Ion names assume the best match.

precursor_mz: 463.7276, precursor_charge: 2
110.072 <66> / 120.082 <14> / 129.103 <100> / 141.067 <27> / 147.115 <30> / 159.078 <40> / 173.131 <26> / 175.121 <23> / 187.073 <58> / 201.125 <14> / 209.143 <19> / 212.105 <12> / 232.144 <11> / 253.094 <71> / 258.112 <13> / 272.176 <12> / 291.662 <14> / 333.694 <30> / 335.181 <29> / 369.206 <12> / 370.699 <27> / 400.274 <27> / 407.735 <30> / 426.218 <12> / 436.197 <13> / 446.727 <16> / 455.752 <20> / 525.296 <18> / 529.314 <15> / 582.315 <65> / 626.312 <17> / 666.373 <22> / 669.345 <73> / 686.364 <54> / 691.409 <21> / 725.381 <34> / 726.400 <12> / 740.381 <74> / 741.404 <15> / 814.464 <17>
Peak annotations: H immonium (110.072), a2 (159.078), y1 (175.121), b2 (187.073), y2 (232.144), b3 (258.112), y6 2+ (291.662), y7 2+ (335.181), y3 (369.206), y8 2+ (370.699), y9-H2O 2+ (426.218), y5 (525.296), y6 (582.315), y7 (669.345), y8 (740.381)
Potential peptides:
- GEASGGVHGR (confidence 0.99)
Chemical formula: C36H59N15O14
Theoretical neutral mass: 925.4366 Da
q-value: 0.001
Peptide ends: one end was not made by the enzyme

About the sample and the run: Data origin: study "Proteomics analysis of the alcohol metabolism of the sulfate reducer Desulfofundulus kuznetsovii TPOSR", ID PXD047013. This one is from Desulfofundulus sp. TPOSR. Sample conditions: strain: TPOSR (DSM 110707); genome: GCF_011393055.1; material: cells; time: mid-exponential phase. Digestion: trypsin. The spectra come from Orbitrap Exploris 480, and fragmentation was by HCD.